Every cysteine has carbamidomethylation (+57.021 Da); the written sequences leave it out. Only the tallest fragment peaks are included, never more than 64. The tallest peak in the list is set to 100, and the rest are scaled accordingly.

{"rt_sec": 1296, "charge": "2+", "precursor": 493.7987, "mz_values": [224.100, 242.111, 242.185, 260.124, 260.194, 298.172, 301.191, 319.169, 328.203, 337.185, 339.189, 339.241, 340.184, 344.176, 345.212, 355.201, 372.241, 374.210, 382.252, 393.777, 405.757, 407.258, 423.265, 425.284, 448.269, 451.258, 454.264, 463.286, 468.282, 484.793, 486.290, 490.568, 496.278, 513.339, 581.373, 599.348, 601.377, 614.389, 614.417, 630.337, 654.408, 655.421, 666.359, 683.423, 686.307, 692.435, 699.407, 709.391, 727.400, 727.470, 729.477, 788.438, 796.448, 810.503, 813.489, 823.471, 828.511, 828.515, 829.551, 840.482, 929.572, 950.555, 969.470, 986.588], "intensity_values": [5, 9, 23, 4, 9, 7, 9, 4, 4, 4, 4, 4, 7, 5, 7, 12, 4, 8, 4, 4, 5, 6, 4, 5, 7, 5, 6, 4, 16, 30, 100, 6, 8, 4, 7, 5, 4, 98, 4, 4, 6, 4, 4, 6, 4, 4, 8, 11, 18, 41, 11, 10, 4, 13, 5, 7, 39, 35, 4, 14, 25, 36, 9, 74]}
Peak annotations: y2 = 260.194, y4 = 486.290, y5 = 614.389, y6 = 727.470, y7 = 828.515, y8 = 929.572, b3 = 260.124, b7 = 727.400, b8 = 840.482, y2-H2O = 242.185, y4-H2O = 468.282, y7-H2O = 810.503, y7-H2O^2 = 405.757, b3-H2O = 242.111, b4-H2O = 355.201, b7-H2O = 709.391, b8-NH3 = 823.471, a7 = 699.407, parent-H2O^2 = 484.793, parent = 986.588, internal-LKP = 339.241, internal-PEL = 340.184
Plausible peptides:
* GTTLKPELK | 0.99
Calculated mass: 985.5808 Da | Matched intensity: 66% | Backbone bonds with an ion: 7 of 8 | Precursor neutral mass: 985.583 Da | Termini: one end was not made by the enzyme | Stretches of unproven order: P6-E7

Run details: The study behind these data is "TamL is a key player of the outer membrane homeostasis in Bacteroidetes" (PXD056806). Origin (species): Flavobacterium johnsoniae. Conditions of this sample: medium: CYE medium. The sample was digested using trypsin. The instrument used was timsTOF Pro.